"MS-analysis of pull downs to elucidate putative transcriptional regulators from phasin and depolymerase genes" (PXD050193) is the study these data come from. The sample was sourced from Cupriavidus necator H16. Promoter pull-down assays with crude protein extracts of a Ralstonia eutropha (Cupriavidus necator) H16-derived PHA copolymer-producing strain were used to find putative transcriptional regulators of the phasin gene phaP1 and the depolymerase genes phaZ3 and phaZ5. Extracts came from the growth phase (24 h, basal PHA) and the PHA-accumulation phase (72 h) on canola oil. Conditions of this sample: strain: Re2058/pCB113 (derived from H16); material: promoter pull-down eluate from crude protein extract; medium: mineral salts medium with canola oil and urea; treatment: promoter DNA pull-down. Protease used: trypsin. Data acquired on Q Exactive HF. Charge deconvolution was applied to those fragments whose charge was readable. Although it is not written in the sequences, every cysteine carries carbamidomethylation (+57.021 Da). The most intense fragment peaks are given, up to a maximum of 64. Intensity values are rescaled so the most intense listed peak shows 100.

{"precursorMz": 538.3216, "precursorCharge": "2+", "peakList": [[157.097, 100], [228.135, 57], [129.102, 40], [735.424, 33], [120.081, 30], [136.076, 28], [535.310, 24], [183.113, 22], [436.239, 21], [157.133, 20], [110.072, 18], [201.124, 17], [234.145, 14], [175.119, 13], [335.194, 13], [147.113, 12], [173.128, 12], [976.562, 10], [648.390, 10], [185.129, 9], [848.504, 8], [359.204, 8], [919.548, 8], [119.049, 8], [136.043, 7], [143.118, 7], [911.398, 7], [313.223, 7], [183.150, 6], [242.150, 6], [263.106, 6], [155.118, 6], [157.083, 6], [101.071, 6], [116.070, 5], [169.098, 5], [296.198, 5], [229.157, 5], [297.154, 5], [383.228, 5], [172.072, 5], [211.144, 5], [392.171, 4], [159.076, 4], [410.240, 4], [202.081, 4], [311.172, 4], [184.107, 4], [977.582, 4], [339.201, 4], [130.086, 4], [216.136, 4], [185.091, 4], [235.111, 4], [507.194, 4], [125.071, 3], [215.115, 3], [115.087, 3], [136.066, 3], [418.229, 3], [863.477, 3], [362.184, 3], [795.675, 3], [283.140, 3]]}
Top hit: VGALSIVTTSK (prob. 99%)
Elemental formula: C47H86N12O16
Calculated monoisotopic mass: 1074.6285 Da
Precursor mass error: +0.2 ppm
Matched intensity: 64%
Backbone bonds with an ion: 10 of 10
From protein: Aminotransferase (tyrB1, Q0KCH9)
Taxon: Cupriavidus necator
Stretches of unproven order: none
Fragment annotation:
m/z 157.10: b2+
m/z 228.14: b3+
m/z 129.10: a2+
m/z 735.42: y7+
m/z 535.31: y5+
m/z 183.11: internal LS-H2O
m/z 436.24: y4+
m/z 157.13: internal AL-CO
m/z 201.12: internal LS
m/z 234.15: y2+
m/z 335.19: y3+
m/z 147.11: y1+
m/z 173.13: internal LS-CO
m/z 976.56: y10+
m/z 648.39: y6+
m/z 185.13: internal AL
m/z 848.50: y8+
m/z 359.20: y7-H2O++
m/z 919.55: y9+
m/z 242.15: internal GAL
m/z 410.24: b5-H2O+
m/z 130.09: y1-NH3+
m/z 216.14: y2-H2O+
m/z 418.23: y4-H2O+